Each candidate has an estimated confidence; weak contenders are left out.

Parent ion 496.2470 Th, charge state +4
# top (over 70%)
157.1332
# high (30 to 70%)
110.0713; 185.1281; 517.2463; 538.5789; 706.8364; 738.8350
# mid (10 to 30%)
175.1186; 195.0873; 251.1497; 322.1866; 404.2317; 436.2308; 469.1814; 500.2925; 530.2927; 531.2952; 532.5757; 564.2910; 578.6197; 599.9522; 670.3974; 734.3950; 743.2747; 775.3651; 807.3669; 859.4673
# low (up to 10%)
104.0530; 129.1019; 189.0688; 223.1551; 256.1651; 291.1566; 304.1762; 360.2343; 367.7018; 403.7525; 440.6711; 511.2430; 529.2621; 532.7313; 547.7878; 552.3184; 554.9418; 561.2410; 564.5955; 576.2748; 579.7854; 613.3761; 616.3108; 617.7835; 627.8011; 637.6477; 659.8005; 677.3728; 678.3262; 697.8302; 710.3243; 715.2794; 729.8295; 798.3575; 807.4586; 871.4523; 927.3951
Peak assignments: 104.05 imm(M); 110.07 imm(H); 157.13 a2+; 175.12 y1+; 185.13 b2+; 195.09 internal HG; 223.16 internal LH-CO; 251.15 internal LH; 256.17 b3+; 291.16 y8+++; 322.19 internal ALH; 360.23 y3+; 367.70 y7++; 404.23 y8-CH4SO++; 436.23 y8++; 500.29 y5-CH4SO+; 529.26 y10++; 538.58 y15+++; 547.79 y11-CH4SO++; 564.29 y5+; 576.27 y16+++; 579.79 y11++; 599.95 y17+++; 613.38 y6-CH4SO+; 627.80 y12-CH4SO++; 637.65 y18+++; 659.80 y12++; 670.40 y7-CH4SO+; 677.37 y6+; 678.33 y13-CH4SO++; 706.84 y14-CH4SO++; 710.32 y13++; 729.83 y14-H2O++; 734.40 y7+; 738.84 y14++; 775.37 y15-CH4SO++; 798.36 y15-H2O++; 807.37 y15++; 807.46 y8-CH4SO+; 871.45 y8+
Candidate: ALALHGTC[Carbamidomethyl]TGEHGIGM[Oxidation]GKR
P(correct): 99%
Monoisotopic mass: 1980.9622 Da | Matched intensity: 76% | Backbone bonds with an ion: 15 of 18 | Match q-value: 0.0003 | Species: Homo sapiens | Measured neutral mass: 1980.959 Da

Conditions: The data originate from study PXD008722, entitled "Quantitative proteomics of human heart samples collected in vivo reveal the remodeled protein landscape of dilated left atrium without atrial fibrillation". The sample was sourced from Homo sapiens. Sample details: material: right atrium biopsy; clinical group: mitral valve regurgitation; fraction: 11. The digest was prepared with trypsin. Instrument: Q Exactive, HCD.